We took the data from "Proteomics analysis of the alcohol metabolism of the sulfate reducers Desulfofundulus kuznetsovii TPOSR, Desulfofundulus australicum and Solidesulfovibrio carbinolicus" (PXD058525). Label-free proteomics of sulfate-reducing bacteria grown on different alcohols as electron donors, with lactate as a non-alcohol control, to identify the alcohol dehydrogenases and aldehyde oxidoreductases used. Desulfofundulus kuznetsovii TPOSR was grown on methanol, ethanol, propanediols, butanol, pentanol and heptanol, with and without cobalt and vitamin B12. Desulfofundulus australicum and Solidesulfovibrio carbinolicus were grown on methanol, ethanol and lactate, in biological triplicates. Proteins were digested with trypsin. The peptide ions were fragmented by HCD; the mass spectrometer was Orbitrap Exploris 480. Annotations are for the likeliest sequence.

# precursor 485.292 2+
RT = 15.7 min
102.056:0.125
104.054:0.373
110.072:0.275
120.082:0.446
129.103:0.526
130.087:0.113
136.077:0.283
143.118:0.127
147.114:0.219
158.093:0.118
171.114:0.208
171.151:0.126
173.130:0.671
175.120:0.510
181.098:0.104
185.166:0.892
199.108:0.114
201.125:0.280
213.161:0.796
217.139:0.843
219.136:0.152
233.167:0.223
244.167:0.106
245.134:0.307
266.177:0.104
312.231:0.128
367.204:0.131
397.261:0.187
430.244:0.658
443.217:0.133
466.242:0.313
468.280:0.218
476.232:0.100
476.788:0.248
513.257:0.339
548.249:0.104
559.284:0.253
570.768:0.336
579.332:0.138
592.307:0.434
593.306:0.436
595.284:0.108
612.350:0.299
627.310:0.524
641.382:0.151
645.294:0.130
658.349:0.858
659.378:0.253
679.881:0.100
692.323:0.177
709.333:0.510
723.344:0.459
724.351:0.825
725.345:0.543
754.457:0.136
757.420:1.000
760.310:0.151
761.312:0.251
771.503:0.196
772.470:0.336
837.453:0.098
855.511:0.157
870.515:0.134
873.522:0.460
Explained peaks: [(175.120, "y1 +R"), (430.244, "y4 +PGT"), (559.284, "y5 +E"), (658.349, "y6 +V"), (757.420, "y7 +V"), (870.515, "y8 +L"), (213.161, "b2 +VL"), (312.231, "b3 +V"), (158.093, "y1-NH3"), (185.166, "a2"), (476.788, "p-NH3 2+"), (102.056, "Imm-E")]
Leading candidate: VLVVEPGTR (prob. 0.99)
Mods: none; Cleavages seen: 6 of 8; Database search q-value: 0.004; Precursor neutral mass: 968.569 Da